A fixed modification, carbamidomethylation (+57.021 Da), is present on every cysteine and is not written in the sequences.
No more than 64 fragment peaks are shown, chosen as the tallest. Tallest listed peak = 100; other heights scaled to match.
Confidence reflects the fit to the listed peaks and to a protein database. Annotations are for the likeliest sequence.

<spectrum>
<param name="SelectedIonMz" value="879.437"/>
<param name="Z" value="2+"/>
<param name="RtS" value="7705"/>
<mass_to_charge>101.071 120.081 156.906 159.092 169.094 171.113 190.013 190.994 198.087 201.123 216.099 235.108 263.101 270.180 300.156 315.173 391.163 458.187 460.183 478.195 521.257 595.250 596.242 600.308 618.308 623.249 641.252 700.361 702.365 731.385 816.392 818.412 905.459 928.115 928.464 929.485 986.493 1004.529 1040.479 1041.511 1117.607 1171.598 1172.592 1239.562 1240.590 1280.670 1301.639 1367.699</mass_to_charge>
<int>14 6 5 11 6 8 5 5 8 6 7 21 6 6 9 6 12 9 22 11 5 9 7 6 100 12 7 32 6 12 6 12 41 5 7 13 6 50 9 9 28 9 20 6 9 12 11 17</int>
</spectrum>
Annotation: no ion series assigned
Assignment: no reliable match

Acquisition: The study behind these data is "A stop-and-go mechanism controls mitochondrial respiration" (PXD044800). The biological source of the sample is Saccharomyces cerevisiae. The study asks how assembly of respiratory complex IV and ATP synthase (complex V) is coordinated in yeast mitochondria, identifying the protein Mra1 as a brake on complex IV assembly. Mitochondria from wild-type and knockout yeast were analysed by complexome profiling (blue-native gel slices) and by differential label-free proteomics of triplicate mitochondrial preparations. Protein digestion was performed with trypsin. Mass spectrometer used: Orbitrap Exploris 480.